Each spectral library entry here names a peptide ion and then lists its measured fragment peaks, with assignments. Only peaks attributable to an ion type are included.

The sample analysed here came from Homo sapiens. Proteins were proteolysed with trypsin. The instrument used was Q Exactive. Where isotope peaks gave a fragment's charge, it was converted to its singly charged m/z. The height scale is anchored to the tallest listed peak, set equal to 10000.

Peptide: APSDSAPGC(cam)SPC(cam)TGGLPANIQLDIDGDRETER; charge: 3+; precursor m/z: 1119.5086
141.102=576 a_2
169.096=405 b_2
175.118=362 y_1
282.106=328 int PSD-H2O
300.117=817 int PSD
315.110=259 int PGC(cam)
371.155=272 b_4
430.191=209 a_5
440.176=439 b_5-H2O
458.186=432 b_5
501.228=506 a_6
511.212=590 b_6-H2O
529.224=570 b_6
690.348=711 y_5
844.380=293 y_7-H2O
862.396=1771 y_7
1090.505=913 y_9
1318.617=281 y_11
1446.672=303 y_12
1559.754=256 y_13
1673.798=236 y_14
1841.891=2427 y_16
2011.986=276 y_18
2069.018=709 y_19
2170.077=459 y_20
2427.143=3330 y_22
2514.181=1460 y_23
2674.223=448 y_24
2731.228=821 y_25
2810.258=908 y_26-H2O
2828.267=10000 y_26
2899.299=573 y_27
3188.389=573 y_30
Posterior probability: 0.99

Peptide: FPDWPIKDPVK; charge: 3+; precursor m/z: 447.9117
120.081=10000 imm(F)
129.102=1672 y_1-H2O
130.086=1217 y_1-NH3
147.112=1619 y_1
159.091=1649 imm(W)
169.133=681 int PV-CO
185.092=670 int PD-CO
197.128=424 int PV
213.087=1829 int PD
217.134=386 a_2
246.180=411 y_2
274.116=469 int DW-CO
302.113=301 int DW
343.233=2499 y_3
399.166=900 int PDW
454.265=1002 int PIKD
458.261=517 y_4
586.352=500 y_5
699.442=415 y_6
796.489=2573 y_7
982.566=302 y_8
Posterior probability: 0.99